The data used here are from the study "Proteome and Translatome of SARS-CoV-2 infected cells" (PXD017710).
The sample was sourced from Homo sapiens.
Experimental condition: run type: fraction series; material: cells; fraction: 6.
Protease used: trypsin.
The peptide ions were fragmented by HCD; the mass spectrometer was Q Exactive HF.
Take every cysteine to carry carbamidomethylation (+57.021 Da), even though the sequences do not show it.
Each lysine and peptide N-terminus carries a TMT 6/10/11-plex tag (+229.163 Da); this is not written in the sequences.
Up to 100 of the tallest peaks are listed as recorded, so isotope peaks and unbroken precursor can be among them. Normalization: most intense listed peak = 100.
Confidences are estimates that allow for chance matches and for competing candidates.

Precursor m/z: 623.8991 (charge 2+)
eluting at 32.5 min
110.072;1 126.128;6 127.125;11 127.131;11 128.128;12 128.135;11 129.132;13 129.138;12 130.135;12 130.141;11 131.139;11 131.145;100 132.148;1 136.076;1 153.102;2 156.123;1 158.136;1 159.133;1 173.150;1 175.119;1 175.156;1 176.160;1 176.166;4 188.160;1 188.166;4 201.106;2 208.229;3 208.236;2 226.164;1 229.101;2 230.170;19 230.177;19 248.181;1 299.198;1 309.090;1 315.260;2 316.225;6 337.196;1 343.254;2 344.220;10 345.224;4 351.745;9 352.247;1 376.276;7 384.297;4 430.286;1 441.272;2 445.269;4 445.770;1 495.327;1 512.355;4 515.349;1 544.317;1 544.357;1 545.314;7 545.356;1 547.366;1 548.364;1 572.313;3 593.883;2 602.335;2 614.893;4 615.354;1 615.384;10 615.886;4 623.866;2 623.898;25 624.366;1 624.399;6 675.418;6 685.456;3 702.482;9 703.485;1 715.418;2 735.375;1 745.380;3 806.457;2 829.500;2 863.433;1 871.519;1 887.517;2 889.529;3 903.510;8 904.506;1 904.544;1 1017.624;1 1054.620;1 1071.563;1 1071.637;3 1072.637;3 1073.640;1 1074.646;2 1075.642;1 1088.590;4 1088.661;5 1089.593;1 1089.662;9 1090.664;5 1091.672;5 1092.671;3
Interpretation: LSDGIRK
Confidence in the match: 90%
Mods: only the fixed ones | Molecular formula: C49[13C]8H101N13[15N]2O15 | Calculated mass: 1245.7811 Da | Share of listed intensity explained: 66% | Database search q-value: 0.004 | Precursor neutral mass: 1245.784 Da
Fragment matches: 126.128 (reporter) | 127.125 (reporter) | 127.131 (reporter) | 128.128 (reporter) | 128.135 (reporter) | 129.132 (reporter) | 129.138 (reporter) | 130.135 (reporter) | 130.141 (reporter) | 131.139 (reporter) | 131.145 (reporter) | 132.148 (reporter M+1) | 230.170 (intact tag) | 315.260 (a1) | 343.254 (b1) | 351.745 (y4^2+) | 352.247 (y4^2+ M+1) | 376.276 (y1) | 430.286 (b2) | 515.349 (y2-NH3) | 545.314 (b3) | 602.335 (b4) | 614.893 (precursor-H2O^2+) | 615.384 (precursor-NH3^2+) | 615.886 (precursor-NH3^2+ M+1) | 623.898 (precursor^2+) | 624.399 (precursor^2+ M+1) | 685.456 (y4-NH3) | 702.482 (y4) | 703.485 (y4 M+1) | 715.418 (b5) | 871.519 (b6) | 887.517 (y6-NH3) | 904.544 (y6)